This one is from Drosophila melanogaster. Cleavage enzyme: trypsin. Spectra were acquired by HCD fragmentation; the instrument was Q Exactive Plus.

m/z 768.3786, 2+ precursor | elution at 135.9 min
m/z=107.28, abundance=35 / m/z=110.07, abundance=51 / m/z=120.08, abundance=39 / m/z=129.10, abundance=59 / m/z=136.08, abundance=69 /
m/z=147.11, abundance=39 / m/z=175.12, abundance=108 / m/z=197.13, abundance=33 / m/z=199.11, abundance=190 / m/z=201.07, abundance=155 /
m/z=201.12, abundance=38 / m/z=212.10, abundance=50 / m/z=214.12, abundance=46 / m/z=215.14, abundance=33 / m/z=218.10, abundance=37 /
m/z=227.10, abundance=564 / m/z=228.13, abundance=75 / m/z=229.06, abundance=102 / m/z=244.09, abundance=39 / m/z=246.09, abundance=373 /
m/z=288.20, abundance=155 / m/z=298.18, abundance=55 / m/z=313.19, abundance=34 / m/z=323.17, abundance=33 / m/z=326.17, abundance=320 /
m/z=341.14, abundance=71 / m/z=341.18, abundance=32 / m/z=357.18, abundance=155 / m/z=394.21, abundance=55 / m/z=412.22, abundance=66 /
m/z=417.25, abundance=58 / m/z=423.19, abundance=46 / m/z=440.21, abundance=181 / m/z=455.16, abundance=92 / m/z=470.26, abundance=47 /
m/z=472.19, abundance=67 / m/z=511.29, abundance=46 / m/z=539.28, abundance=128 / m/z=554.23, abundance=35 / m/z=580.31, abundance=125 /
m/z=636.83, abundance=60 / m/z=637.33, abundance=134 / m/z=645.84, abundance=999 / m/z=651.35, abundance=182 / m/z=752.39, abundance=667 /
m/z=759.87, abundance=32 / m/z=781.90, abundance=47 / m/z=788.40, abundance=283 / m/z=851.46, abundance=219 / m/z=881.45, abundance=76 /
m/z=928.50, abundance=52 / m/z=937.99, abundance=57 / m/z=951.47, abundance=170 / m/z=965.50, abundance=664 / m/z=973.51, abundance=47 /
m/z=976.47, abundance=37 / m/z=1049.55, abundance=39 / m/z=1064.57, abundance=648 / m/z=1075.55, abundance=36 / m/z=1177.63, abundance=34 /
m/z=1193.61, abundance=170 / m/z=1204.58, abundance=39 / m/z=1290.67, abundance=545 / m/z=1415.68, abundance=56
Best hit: MNPEVNVTAYELR
Chance of being right: 99%
Modifications: none; Chemical formula: C66H106N18O22S; Calculated monoisotopic mass: 1534.7450 Da; Precursor error: -1.5 ppm; Cleavages seen: 11 of 12; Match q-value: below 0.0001; From protein: E1 ubiquitin-activating enzyme (Uba1, Q8T0L3); Protein's organism: Drosophila melanogaster
Fragment ions: y1 (175.12); y2 (288.20); y3 (417.25); y4 (580.31); y5 (651.35); y6 (752.39); y7 (851.46); y8 (965.50); y9 (1064.57); y10 (1193.61); y11 (1290.67); y11++ (645.84); b2 (246.09); b4 (472.19); y11-H2O++ (636.83); y11-NH3++ (637.33); b2-NH3 (229.06); b4-NH3 (455.16); b5-NH3 (554.23); a2 (218.10); precursor-NH3++ (759.87); internal PE-CO (199.11); internal VT (201.12); internal NP (212.10); internal VN (214.12); internal PE (227.10); internal VNV (313.19); internal PEV (326.17); internal NPE (341.14); internal NPEV (440.21); internal PEVNV (539.28); imm(Y) (136.08)